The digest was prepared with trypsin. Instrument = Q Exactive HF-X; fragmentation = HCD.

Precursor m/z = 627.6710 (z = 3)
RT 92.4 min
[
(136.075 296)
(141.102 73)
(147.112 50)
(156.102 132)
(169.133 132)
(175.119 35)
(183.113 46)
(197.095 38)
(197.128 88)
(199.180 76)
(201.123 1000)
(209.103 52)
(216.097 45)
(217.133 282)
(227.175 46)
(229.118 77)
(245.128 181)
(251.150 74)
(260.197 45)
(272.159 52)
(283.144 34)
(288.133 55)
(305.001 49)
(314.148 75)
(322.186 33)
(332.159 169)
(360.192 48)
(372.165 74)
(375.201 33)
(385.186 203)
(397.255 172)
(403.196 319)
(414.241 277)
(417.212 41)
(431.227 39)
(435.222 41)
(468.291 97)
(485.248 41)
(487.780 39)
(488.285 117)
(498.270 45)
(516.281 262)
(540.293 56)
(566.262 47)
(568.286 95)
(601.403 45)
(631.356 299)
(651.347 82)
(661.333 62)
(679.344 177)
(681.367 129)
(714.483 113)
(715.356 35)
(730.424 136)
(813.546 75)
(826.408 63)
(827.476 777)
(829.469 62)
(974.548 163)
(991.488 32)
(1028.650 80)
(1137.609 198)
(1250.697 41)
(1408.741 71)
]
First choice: DIPFSAIYFPVYAHLK
Conf.: 99%
Chemical formula: C94H133N19O22
Calculated monoisotopic mass: 1879.9873 Da
Precursor error: +2.1 ppm
Precursor neutral mass: 1879.991 Da
Residues whose order the peaks leave open: D1-I2, P3-A6
Labelled peaks: 136.075 is immonium Y, 147.112 is y1, 169.133 is internal-PV-28, 197.128 is internal-PV, 201.123 is a2, 209.103 is internal-AH, 217.133 is internal-PF-28, 229.118 is b2, 245.128 is internal-PF, 251.150 is internal-HL, 260.197 is y2, 272.159 is internal-SAI, 314.148 is internal-PFS-18, 322.186 is internal-AHL, 332.159 is internal-PFS, 360.192 is internal-PVY, 372.165 is internal-YAH, 397.255 is y3, 403.196 is internal-PFSA, 414.241 is y7(2+), 431.227 is internal-PVYA, 435.222 is internal-SAIY, 468.291 is y4, 485.248 is internal-YAHL, 487.780 is y8(2+), 516.281 is internal-PFSAI, 568.286 is internal-PVYAH, 631.356 is y5, 679.344 is internal-PFSAIY, 681.367 is internal-PVYAHL, 730.424 is y6, 827.476 is y7, 974.548 is y8, 1137.609 is y9, 1250.697 is y10